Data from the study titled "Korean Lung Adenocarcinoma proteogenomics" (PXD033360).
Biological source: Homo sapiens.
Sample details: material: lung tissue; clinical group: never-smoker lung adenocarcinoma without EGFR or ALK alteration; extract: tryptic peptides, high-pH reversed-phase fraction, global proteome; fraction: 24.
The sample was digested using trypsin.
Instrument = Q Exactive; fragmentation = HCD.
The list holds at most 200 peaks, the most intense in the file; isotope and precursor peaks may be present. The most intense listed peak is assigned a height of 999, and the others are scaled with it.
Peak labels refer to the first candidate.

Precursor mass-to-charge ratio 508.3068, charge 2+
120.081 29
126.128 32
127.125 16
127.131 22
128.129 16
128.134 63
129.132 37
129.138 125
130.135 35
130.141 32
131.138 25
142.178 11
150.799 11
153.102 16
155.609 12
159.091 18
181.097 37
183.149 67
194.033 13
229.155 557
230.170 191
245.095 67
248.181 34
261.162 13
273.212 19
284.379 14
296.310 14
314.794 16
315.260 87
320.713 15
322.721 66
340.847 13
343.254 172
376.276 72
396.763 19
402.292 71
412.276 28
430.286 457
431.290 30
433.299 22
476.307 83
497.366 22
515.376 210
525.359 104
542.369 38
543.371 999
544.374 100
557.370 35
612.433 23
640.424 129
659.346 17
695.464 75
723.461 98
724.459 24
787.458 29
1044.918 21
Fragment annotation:
126.128	reporter
127.125	reporter
127.131	reporter
128.129	reporter
128.134	reporter
129.132	reporter
129.138	reporter
130.135	reporter
130.141	reporter
131.138	reporter
229.155	y(2)
230.170	tag ion
245.095	PM[+15.9949] internal
315.260	a(1)
343.254	b(1)
402.292	a(2)
412.276	b(2)-H2O
430.286	b(2)
431.290	b(2) isotope
476.307	p-CH4SO++
515.376	a(3)
525.359	b(3)-H2O
543.371	b(3)
544.374	b(3) isotope
640.424	b(4)
723.461	b(5)-CH4SO
724.459	b(5)-CH4SO isotope
787.458	b(5)
Potential peptides:
- [+229.1629]-LSLPM[+15.9949]PI | 0.98
Mods: a TMT 6/10/11-plex tag on the N-terminus and oxidation on M5 | Calculated monoisotopic mass: 1014.5986 Da | Mass error: +0.4 ppm | Intensity explained: 83% | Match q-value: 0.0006 | Source protein: ER lumen protein-retaining receptor 3 (KDELR3, O43731) | Position in protein: 208-214 | Observed mass: 1014.599 Da